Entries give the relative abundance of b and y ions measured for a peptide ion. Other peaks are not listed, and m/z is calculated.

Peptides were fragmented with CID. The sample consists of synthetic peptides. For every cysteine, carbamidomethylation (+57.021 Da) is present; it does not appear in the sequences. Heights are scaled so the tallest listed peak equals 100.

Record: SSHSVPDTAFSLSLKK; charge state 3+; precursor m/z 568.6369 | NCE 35
> (175.071, 1.1) b2
> (194.650, 0.1) y3²⁺
> (200.085, 0.2) b4²⁺
> (238.166, 0.2) y4²⁺
> (275.208, 4.5) y2
> (294.708, 2.5) y5²⁺
> (298.145, 0.5) b6²⁺
> (312.130, 9.3) b3
> (338.224, 8.7) y6²⁺
> (388.292, 7.8) y3
> (399.162, 6.7) b4
> (406.183, 9.8) b8²⁺
> (411.758, 27.4) y7²⁺
> (441.701, 8.1) b9²⁺
> (447.276, 11.3) y8²⁺
> (475.324, 26.8) y4
> (497.800, 75.4) y9²⁺
> (498.231, 75.4) b5
> (515.235, 6.1) b10²⁺
> (555.314, 2.9) y10²⁺
> (558.751, 11.9) b11²⁺
> (588.408, 26.7) y5
> (595.283, 11.2) b6
> (603.840, 79.4) y11²⁺
> (615.293, 2.4) b12²⁺
> (653.374, 16.4) y12²⁺
> (658.810, 39.3) b13²⁺
> (675.440, 69.7) y6
> (696.890, 100.0) y13²⁺
> (710.310, 29.0) b7
> (715.352, 1.7) b14²⁺
> (765.420, 28.9) y14²⁺
> (779.399, 7.1) b15²⁺
> (808.936, 7.6) y15²⁺
> (811.358, 10.7) b8
> (822.508, 61.9) y7
> (882.395, 30.2) b9
> (893.545, 10.4) y8
> (994.593, 2.7) y9
> (1029.464, 2.8) b10
> (1109.620, 1.0) y10
> (1116.496, 0.8) b11
> (1206.673, 3.6) y11
> (1229.580, 0.4) b12
> (1305.741, 0.1) y12
> (1316.612, 0.4) b13
> (1392.773, 0.1) y13
> (1429.696, 1.3) b14

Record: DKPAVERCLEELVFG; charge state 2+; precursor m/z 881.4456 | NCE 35
> (322.176, 0.3) y3
> (341.182, 0.8) b3
> (412.219, 0.4) b4
> (435.260, 0.4) y4
> (511.287, 1.0) b5
> (535.277, 0.5) b9²⁺
> (564.303, 0.8) y5
> (599.798, 5.4) b10²⁺
> (626.306, 1.9) y10²⁺
> (640.330, 1.9) b6
> (664.319, 5.8) b11²⁺
> (693.345, 3.7) y6
> (711.358, 2.4) y12²⁺
> (720.861, 17.4) b12²⁺
> (759.885, 1.6) y13²⁺
> (770.395, 100.0) b13²⁺
> (796.431, 2.7) b7
> (806.429, 9.4) y7
> (823.932, 8.1) y14²⁺
> (843.930, 53.0) b14²⁺
> (956.462, 1.5) b8
> (966.460, 0.8) y8
> (1069.546, 1.8) b9
> (1122.561, 0.7) y9
> (1198.589, 3.6) b10
> (1251.604, 0.8) y10
> (1327.631, 1.1) b11
> (1350.672, 0.4) y11
> (1421.709, 0.2) y12
> (1440.715, 0.7) b12
> (1518.762, 1.1) y13
> (1539.784, 0.9) b13
> (1646.857, 0.1) y14

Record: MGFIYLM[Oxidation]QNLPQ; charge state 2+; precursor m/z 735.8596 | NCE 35
> (244.129, 37.4) y2
> (336.138, 6.2) b3
> (357.213, 5.0) y3
> (449.222, 8.8) b4
> (471.256, 2.3) y4
> (599.315, 16.1) y5
> (612.285, 12.0) b5
> (725.369, 13.4) b6
> (746.350, 6.3) y6
> (859.434, 9.9) y7
> (872.404, 11.9) b7
> (1000.463, 4.4) b8
> (1022.498, 21.8) y8
> (1114.506, 9.3) b9
> (1135.582, 0.9) y9
> (1227.590, 100.0) b10
> (1324.643, 11.3) b11
> (1339.672, 0.1) y11

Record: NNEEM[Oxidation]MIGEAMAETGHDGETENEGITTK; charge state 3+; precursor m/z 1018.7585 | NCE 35
> (349.208, 9.1) y3
> (358.136, 11.5) b3
> (381.703, 0.6) y7²⁺
> (446.225, 0.3) y8²⁺
> (462.292, 3.5) y4
> (487.178, 13.5) b4
> (496.748, 1.5) y9²⁺
> (519.314, 13.7) y5
> (561.270, 1.1) y10²⁺
> (589.780, 1.3) y11²⁺
> (634.214, 10.5) b5
> (647.294, 1.9) y12²⁺
> (648.356, 2.2) y6
> (715.823, 9.3) y13²⁺
> (744.334, 24.1) y14²⁺
> (762.399, 14.8) y7
> (765.254, 19.8) b6
> (794.858, 44.0) y15²⁺
> (859.379, 48.9) y16²⁺
> (878.338, 40.7) b7
> (891.442, 6.9) y8
> (935.360, 4.9) b8
> (938.861, 4.9) b17²⁺
> (967.372, 4.3) b18²⁺
> (992.490, 39.7) y9
> (1031.893, 4.5) b19²⁺
> (1064.402, 8.8) b9
> (1082.417, 1.5) b20²⁺
> (1121.532, 4.1) y10
> (1135.439, 14.0) b10
> (1146.938, 100.0) b21²⁺
> (1178.554, 23.8) y11
> (1203.960, 6.2) b22²⁺
> (1266.480, 11.5) b11
> (1268.481, 12.9) b23²⁺
> (1293.580, 13.0) y12
> (1296.992, 0.7) b24²⁺
> (1337.517, 7.8) b12
> (1353.534, 2.8) b25²⁺
> (1404.057, 4.5) b26²⁺
> (1430.639, 2.7) y13
> (1466.560, 8.4) b13
> (1487.661, 5.3) y14
> (1567.607, 4.3) b14
> (1588.708, 7.2) y15
> (1624.629, 1.3) b15
> (1717.751, 2.4) y16
> (1761.688, 0.5) b16
> (1788.788, 1.6) y17
> (1990.866, 0.2) y19

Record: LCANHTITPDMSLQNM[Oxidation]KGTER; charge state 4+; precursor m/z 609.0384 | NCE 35
> (175.119, 0.2) y1
> (197.447, 0.4) y5³⁺
> (274.122, 6.1) b2
> (284.473, 0.3) y7³⁺
> (295.666, 0.2) y5²⁺
> (298.634, 0.7) b5²⁺
> (304.162, 0.2) y2
> (327.159, 1.0) y8³⁺
> (345.159, 0.5) b3
> (349.158, 4.5) b6²⁺
> (393.864, 0.1) y10³⁺
> (405.700, 4.5) b7²⁺
> (426.206, 0.8) y7²⁺
> (456.224, 6.0) b8²⁺
> (459.202, 0.3) b4
> (462.231, 1.3) y4
> (475.887, 1.2) y12³⁺
> (490.235, 2.3) y8²⁺
> (504.750, 0.8) b9²⁺
> (508.238, 100.0) y13³⁺
> (541.920, 21.5) y14³⁺
> (546.777, 5.2) y9²⁺
> (562.264, 2.7) b10²⁺
> (590.293, 12.0) y10²⁺
> (590.326, 12.0) y5
> (596.261, 2.5) b5
> (613.298, 0.1) y16³⁺
> (627.784, 0.7) b11²⁺
> (655.813, 11.4) y11²⁺
> (657.974, 0.3) b17³⁺
> (658.984, 1.5) y17³⁺
> (671.300, 1.0) b12²⁺
> (696.998, 6.8) y18³⁺
> (697.309, 6.8) b6
> (713.327, 8.4) y12²⁺
> (720.677, 49.4) y19³⁺
> (727.842, 0.7) b13²⁺
> (737.361, 0.7) y6
> (761.853, 84.0) y13²⁺
> (774.021, 21.3) y20³⁺
> (791.871, 1.2) b14²⁺
> (810.393, 6.3) b7
> (812.377, 28.5) y14²⁺
> (851.404, 0.4) y7
> (868.919, 11.4) y15²⁺
> (911.440, 19.1) b8
> (919.443, 2.0) y16²⁺
> (922.410, 0.4) b16²⁺
> (979.463, 0.2) y8
> (986.458, 0.1) b17²⁺
> (987.972, 0.6) y17²⁺
> (1008.493, 0.1) b9
> (1065.492, 0.3) b19²⁺
> (1080.512, 0.1) y19²⁺
> (1092.547, 0.1) y9
> (1123.520, 0.6) b10
> (1130.014, 0.1) b20²⁺
> (1179.579, 0.1) y10
> (1341.593, 0.1) b12

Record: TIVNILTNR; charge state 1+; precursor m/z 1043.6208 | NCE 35
> (314.207, 5.8) b3
> (390.210, 21.8) y3
> (428.250, 51.7) b4
> (503.294, 38.9) y4
> (541.334, 100.0) b5
> (616.378, 56.5) y5
> (654.419, 25.7) b6
> (730.421, 30.3) y6
> (755.466, 23.4) b7
> (829.489, 26.9) y7
> (869.509, 20.9) b8
> (942.573, 31.2) y8

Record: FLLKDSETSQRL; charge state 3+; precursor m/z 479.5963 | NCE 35
> (208.634, 0.4) y3²⁺
> (252.150, 5.0) y4²⁺
> (261.160, 31.5) b2
> (288.203, 3.3) y2
> (302.674, 12.5) y5²⁺
> (309.186, 0.3) b5²⁺
> (352.703, 0.4) b6²⁺
> (367.196, 0.5) y6²⁺
> (374.244, 3.6) b3
> (410.712, 0.7) y7²⁺
> (416.262, 13.8) y3
> (417.224, 14.7) b7²⁺
> (467.748, 95.7) b8²⁺
> (468.225, 95.7) y8²⁺
> (502.339, 6.5) b4
> (503.294, 28.0) y4
> (511.264, 3.1) b9²⁺
> (532.273, 9.1) y9²⁺
> (575.293, 1.2) b10²⁺
> (588.815, 100.0) y10²⁺
> (604.341, 17.6) y5
> (617.366, 1.6) b5
> (645.357, 7.7) y11²⁺
> (653.344, 10.1) b11²⁺
> (704.398, 1.1) b6
> (733.384, 0.4) y6
> (820.416, 0.3) y7
> (833.440, 9.4) b7
> (934.488, 1.7) b8
> (935.443, 1.4) y8
> (1021.520, 0.1) b9

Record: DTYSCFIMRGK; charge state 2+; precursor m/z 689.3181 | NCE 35
> (204.134, 2.9) y2
> (217.082, 3.3) b2
> (302.684, 0.6) y5²⁺
> (360.235, 16.7) y3
> (376.218, 0.5) y6²⁺
> (380.145, 3.6) b3
> (456.233, 5.7) y7²⁺
> (467.177, 7.1) b4
> (491.276, 48.3) y4
> (499.749, 27.0) y8²⁺
> (581.281, 68.1) y9²⁺
> (587.755, 3.5) b9²⁺
> (604.360, 32.9) y5
> (616.265, 0.9) b10²⁺
> (627.208, 1.8) b5
> (631.805, 100.0) y10²⁺
> (751.428, 43.8) y6
> (774.276, 7.2) b6
> (887.360, 8.1) b7
> (911.459, 40.7) y7
> (998.491, 50.1) y8
> (1018.401, 1.7) b8
> (1161.554, 10.1) y9
> (1174.502, 14.3) b9
> (1231.523, 6.5) b10

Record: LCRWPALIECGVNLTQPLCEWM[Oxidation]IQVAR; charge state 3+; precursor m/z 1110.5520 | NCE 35
> (345.224, 1.6) y3
> (357.181, 0.2) b5²⁺
> (367.205, 0.7) y6²⁺
> (392.700, 0.1) b6²⁺
> (430.223, 1.9) b3
> (449.242, 0.4) b7²⁺
> (460.245, 0.2) y7²⁺
> (473.283, 7.6) y4
> (524.766, 1.2) y8²⁺
> (570.305, 1.1) b9²⁺
> (586.367, 6.6) y5
> (604.781, 1.6) y9²⁺
> (616.302, 5.9) b4
> (650.320, 1.4) b10²⁺
> (661.323, 0.4) y10²⁺
> (678.831, 2.4) b11²⁺
> (709.850, 31.8) y11²⁺
> (713.355, 1.1) b5
> (728.365, 3.6) b12²⁺
> (733.403, 9.3) y6
> (773.879, 5.9) y12²⁺
> (784.392, 5.1) b6
> (785.387, 10.1) b13²⁺
> (824.403, 4.4) y13²⁺
> (841.929, 20.6) b14²⁺
> (880.945, 3.3) y14²⁺
> (892.453, 12.8) b15²⁺
> (897.476, 7.2) b7
> (919.482, 11.8) y7
> (937.966, 4.0) y15²⁺
> (956.482, 56.5) b16²⁺
> (987.500, 1.2) y16²⁺
> (1005.008, 3.1) b17²⁺
> (1010.560, 17.0) b8
> (1048.524, 12.0) y8
> (1061.550, 6.1) b18²⁺
> (1096.026, 4.3) y18²⁺
> (1139.603, 8.8) b9
> (1206.087, 3.5) b20²⁺
> (1208.555, 18.5) y9
> (1217.090, 2.1) y20²⁺
> (1299.634, 9.3) b10
> (1309.150, 0.8) y22²⁺
> (1321.639, 3.7) y10
> (1356.655, 2.5) b11
> (1372.644, 3.0) b22²⁺
> (1418.692, 100.0) y11
> (1429.186, 4.5) b23²⁺
> (1455.724, 8.8) b12
> (1528.767, 2.3) y25²⁺
> (1546.750, 14.6) y12
> (1569.766, 7.8) b13
> (1647.798, 13.5) y13
> (1682.851, 3.7) b14
> (1760.882, 2.6) y14
> (1783.898, 4.7) b15
> (1874.925, 2.9) y15
> (1911.957, 11.2) b16

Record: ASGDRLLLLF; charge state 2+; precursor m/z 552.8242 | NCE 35
> (159.076, 0.2) b2
> (166.086, 7.9) y1
> (216.098, 0.1) b3
> (244.117, 0.1) b5²⁺
> (279.170, 34.0) y2
> (331.125, 0.7) b4
> (357.201, 0.7) b7²⁺
> (392.254, 13.4) y3
> (413.743, 16.4) b8²⁺
> (445.279, 0.3) y7²⁺
> (470.285, 100.0) b9²⁺
> (473.790, 7.9) y8²⁺
> (487.226, 4.2) b5
> (505.338, 2.5) y4
> (517.306, 1.4) y9²⁺
> (600.310, 4.9) b6
> (618.422, 1.0) y5
> (713.394, 33.3) b7
> (774.524, 1.0) y6
> (826.478, 78.0) b8
> (889.551, 0.3) y7
> (939.562, 34.5) b9
> (946.572, 2.6) y8
> (1033.604, 0.1) y9

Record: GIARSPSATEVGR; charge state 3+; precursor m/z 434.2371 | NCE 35
> (166.108, 0.1) y3²⁺
> (171.113, 9.5) b2
> (175.119, 1.4) y1
> (199.629, 0.5) b4²⁺
> (230.629, 2.7) y4²⁺
> (232.140, 9.1) y2
> (242.150, 0.8) b3
> (243.145, 0.2) b5²⁺
> (281.153, 9.5) y5²⁺
> (291.672, 2.4) b6²⁺
> (316.672, 4.2) y6²⁺
> (331.209, 24.4) y3
> (335.188, 4.0) b7²⁺
> (360.188, 0.6) y7²⁺
> (370.706, 14.9) b8²⁺
> (398.251, 1.9) b4
> (408.714, 2.7) y8²⁺
> (421.230, 13.7) b9²⁺
> (452.230, 0.8) y9²⁺
> (460.251, 17.9) y4
> (485.751, 25.6) b10²⁺
> (530.281, 4.0) y10²⁺
> (535.285, 10.2) b11²⁺
> (561.299, 15.9) y5
> (563.796, 1.4) b12²⁺
> (565.799, 100.0) y11²⁺
> (582.336, 0.5) b6
> (622.341, 0.1) y12²⁺
> (632.336, 3.3) y6
> (669.368, 4.8) b7
> (719.368, 0.9) y7
> (740.405, 7.8) b8
> (841.453, 1.0) b9
> (903.453, 0.1) y9
> (970.495, 0.5) b10

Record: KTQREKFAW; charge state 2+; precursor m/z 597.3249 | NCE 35
> (205.097, 8.3) y1
> (230.150, 1.1) b2
> (276.134, 8.9) y2
> (276.152, 8.9) y4²⁺
> (322.180, 0.9) b5²⁺
> (358.208, 1.0) b3
> (386.227, 5.1) b6²⁺
> (418.724, 0.3) y6²⁺
> (423.203, 4.3) y3
> (459.761, 14.0) b7²⁺
> (482.754, 4.8) y7²⁺
> (495.280, 100.0) b8²⁺
> (514.310, 3.8) b4
> (533.277, 32.3) y8²⁺
> (551.298, 5.4) y4
> (643.352, 7.6) b5
> (680.340, 2.6) y5
> (771.447, 21.2) b6
> (836.441, 2.4) y6
> (918.516, 8.6) b7
> (964.500, 6.4) y7
> (989.553, 5.1) b8
> (1065.548, 10.7) y8

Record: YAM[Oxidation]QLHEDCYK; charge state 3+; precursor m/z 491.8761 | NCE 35
> (147.113, 1.2) y1
> (235.108, 12.4) b2
> (293.121, 0.3) y4²⁺
> (310.176, 0.7) y2
> (357.642, 0.4) y5²⁺
> (380.676, 4.8) b6²⁺
> (382.143, 2.4) b3
> (426.171, 6.4) y6²⁺
> (445.197, 1.9) b7²⁺
> (482.713, 12.1) y7²⁺
> (502.711, 1.7) b8²⁺
> (510.202, 1.2) b4
> (582.726, 0.9) b9²⁺
> (585.234, 3.2) y4
> (620.260, 100.0) y9²⁺
> (655.779, 71.1) y10²⁺
> (714.276, 8.3) y5
> (760.345, 0.4) b6
> (851.335, 3.9) y6
> (889.387, 0.1) b7
> (964.419, 1.5) y7
> (1004.414, 0.2) b8
> (1092.478, 0.5) y8
> (1164.445, 0.6) b9

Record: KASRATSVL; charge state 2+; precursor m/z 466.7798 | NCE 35
> (132.102, 0.4) y1
> (200.139, 1.1) b2
> (222.140, 0.1) b4²⁺
> (231.170, 3.7) y2
> (257.658, 0.1) b5²⁺
> (287.171, 0.3) b3
> (308.182, 2.3) b6²⁺
> (318.202, 0.8) y3
> (323.698, 0.1) y6²⁺
> (351.698, 5.0) b7²⁺
> (367.214, 0.1) y7²⁺
> (401.233, 100.0) b8²⁺
> (419.250, 0.5) y4
> (443.272, 7.2) b4
> (490.287, 0.2) y5
> (514.310, 2.0) b5
> (615.357, 4.9) b6
> (646.388, 0.8) y6
> (702.389, 3.4) b7
> (733.420, 12.5) y7
> (801.458, 10.5) b8
> (804.457, 31.2) y8